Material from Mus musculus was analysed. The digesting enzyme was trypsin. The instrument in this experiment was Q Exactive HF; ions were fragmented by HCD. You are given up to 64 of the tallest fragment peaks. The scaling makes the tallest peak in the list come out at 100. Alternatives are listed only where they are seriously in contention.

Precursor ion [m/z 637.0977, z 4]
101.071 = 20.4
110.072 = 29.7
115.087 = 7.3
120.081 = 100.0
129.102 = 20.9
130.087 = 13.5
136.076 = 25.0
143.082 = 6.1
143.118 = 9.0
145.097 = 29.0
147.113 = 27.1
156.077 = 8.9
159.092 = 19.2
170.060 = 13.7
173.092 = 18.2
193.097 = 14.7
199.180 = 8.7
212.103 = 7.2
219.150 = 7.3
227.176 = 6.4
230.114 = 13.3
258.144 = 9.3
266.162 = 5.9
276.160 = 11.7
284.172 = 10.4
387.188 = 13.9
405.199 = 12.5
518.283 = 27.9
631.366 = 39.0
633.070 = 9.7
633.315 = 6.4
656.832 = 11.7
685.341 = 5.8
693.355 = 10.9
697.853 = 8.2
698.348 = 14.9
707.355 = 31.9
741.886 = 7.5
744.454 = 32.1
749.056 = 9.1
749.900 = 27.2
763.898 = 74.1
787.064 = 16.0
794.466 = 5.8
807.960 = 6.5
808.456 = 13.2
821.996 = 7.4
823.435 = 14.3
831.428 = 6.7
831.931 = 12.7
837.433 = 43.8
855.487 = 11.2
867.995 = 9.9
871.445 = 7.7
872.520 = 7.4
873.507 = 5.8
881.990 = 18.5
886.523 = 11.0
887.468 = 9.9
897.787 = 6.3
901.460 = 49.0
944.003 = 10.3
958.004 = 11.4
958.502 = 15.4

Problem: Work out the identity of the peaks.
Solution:
120.081: immonium F
763.898: b14++
901.460: b16++
837.433: b15++
631.366: y5
744.454: y6
707.355: b13++
518.283: y4
147.113: y1
129.102: y1-H2O
101.071: immonium Q
958.502: b17++ iso1
698.348: b13-H2O++
387.188: y3-H2O
130.087: y1-NH3
405.199: y3
656.832: b12++
958.004: b17++
855.487: y7-NH3
258.144: y2-H2O
199.180: internal-LL-CO
115.087: a2
227.176: internal-LL
143.082: b2

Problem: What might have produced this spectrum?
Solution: AANIARACRQQETLFQLLIEEK
Certainty: 99%